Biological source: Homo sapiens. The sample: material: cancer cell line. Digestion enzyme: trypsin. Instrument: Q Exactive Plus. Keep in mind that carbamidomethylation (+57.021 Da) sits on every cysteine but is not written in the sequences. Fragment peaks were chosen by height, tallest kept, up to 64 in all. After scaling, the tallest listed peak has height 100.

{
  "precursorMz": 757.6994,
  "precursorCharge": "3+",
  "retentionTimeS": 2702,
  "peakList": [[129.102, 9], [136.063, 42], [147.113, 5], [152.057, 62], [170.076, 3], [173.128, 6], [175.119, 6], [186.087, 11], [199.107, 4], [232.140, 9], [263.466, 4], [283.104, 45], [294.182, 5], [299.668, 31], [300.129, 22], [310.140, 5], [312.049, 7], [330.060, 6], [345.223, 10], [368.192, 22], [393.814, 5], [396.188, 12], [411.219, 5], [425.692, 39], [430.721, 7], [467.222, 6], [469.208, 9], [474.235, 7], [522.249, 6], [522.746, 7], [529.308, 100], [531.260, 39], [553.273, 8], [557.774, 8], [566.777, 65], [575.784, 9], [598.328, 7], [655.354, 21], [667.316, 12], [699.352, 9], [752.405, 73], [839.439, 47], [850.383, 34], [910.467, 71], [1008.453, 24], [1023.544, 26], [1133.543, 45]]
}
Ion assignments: y1 (175.119), b2 (186.087), y2 (232.140), b3-NH3 (283.104), y6-H3PO4 2+ (299.668), b3 (300.129), y3 (345.223), b4-NH3 (396.188), y8 2+ (425.692), b9-H2O 2+ (430.721), b5-NH3 (467.222), y9 2+ (469.208), b10-H2O 2+ (474.235), y5 (529.308), b11-H2O 2+ (531.260), b6-H2O (553.273), b12-H2O 2+ (566.777), b12 2+ (575.784), y6-H3PO4 (598.328), y7-H3PO4 (655.354), y8-H3PO4 (752.405), y9-H3PO4 (839.439), y8 (850.383), y10-H3PO4 (910.467), y10 (1008.453), y11-H3PO4 (1023.544), b12-NH3 (1133.543)
Peptide matches:
- QGNLASGLHSNAIASPGS[+79.9663]PSLGR - 0.99
Monoisotopic mass: 2270.0805 Da
Mass error: -1.8 ppm
Intensity explained: 77%
Bond coverage: 10 of 22
Protein match: Tensin-1 (TNS1, Q9HBL0)
Residues: 1384-1406
Observed mass: 2270.076 Da
Residues the ladder does not order: Q1-G2, L4-A12, P16-S18, P19-S20